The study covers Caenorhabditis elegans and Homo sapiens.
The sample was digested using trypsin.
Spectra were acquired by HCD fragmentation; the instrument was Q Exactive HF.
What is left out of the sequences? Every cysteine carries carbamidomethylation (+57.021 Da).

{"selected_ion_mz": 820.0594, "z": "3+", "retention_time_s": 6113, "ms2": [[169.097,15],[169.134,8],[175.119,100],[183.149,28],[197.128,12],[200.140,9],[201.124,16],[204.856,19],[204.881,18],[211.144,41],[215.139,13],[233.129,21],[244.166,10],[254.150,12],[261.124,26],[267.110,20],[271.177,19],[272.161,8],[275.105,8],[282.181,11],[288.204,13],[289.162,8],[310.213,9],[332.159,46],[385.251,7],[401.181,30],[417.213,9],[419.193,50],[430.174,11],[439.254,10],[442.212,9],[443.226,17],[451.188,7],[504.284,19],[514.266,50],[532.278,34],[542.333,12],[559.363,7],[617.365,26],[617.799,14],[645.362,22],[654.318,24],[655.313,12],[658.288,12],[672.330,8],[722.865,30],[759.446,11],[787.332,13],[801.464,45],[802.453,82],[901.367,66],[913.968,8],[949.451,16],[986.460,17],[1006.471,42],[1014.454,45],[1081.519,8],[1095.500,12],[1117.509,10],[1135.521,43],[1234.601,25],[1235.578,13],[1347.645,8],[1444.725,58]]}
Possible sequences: {"HEYLDENIPLVEGGCDSNLRK": "99%"}
Formula: C104H164N30O37S | Mass error: -1.2 ppm | Share of listed intensity explained: 34% | Bond coverage: 11 of 20 | Species: Caenorhabditis elegans | Neutral mass: 2457.156 Da | Residues whose order the peaks leave open: H1-E2, L4-D5, P9-L10, G14-D16, S17-K21
Fragment matches:
ion	m/z
b7	901.37
y13	1444.73
b8	1014.45
y10	1135.52
y9	1006.47
y13 2+	722.87
y5	617.37
y11	1234.60
b2	267.11
a8	986.46
y8	949.45
y11 2+	617.80
b6	787.33
b5	658.29
b3	430.17
y10-H2O	1117.51
int. PLVE	439.25
y3-NH3 2+	200.14
int. PLV	310.21
b7 2+	451.19